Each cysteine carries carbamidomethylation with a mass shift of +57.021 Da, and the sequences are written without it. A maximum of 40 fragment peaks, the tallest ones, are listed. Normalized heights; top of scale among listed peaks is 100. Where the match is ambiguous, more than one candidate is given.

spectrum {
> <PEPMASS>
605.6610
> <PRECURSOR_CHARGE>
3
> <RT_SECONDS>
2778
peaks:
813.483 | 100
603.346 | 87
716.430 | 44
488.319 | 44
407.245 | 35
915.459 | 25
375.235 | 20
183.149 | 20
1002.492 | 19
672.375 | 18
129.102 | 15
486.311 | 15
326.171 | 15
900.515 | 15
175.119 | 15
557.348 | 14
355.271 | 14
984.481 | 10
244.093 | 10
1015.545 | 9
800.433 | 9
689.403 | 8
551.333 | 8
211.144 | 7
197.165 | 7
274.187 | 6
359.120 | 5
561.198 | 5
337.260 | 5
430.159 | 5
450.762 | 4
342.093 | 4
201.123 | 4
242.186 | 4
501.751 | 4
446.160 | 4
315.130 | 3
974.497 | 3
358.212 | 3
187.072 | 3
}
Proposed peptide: KLLMADQDSPLDLTVR [confident, 99%]
PTMs: none; Chemical formula: C78H135N21O26S; Calculated mass: 1813.9608 Da; Precursor error: +0.2 ppm; Protein: Ligand-dependent corepressor (LCOR, Q96JN0); Taxon: Homo sapiens; Observed mass: 1813.961 Da; Stretches of unproven order: K1-L2
Peak annotations:
175.119  y1
183.149  int PL-CO
187.072  int AD
201.123  int TV
211.144  int PL
242.186  b2
244.093  int DQ
274.187  y2
315.130  int ADQ
326.171  int PLD
337.260  b3-H2O
355.271  b3
358.212  y3-NH3
359.120  int DQD
375.235  y3
407.245  y7++
430.159  int ADQD
450.762  y8++
486.311  b4
488.319  y4
501.751  b9++
557.348  b5
603.346  y5
672.375  b6
716.430  y6
800.433  b7
813.483  y7
900.515  y8
915.459  b8
974.497  a9
984.481  b9-H2O
1002.492  b9
1015.545  y9

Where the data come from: The analysed material came from Homo sapiens. Fragment ions were generated by HCD.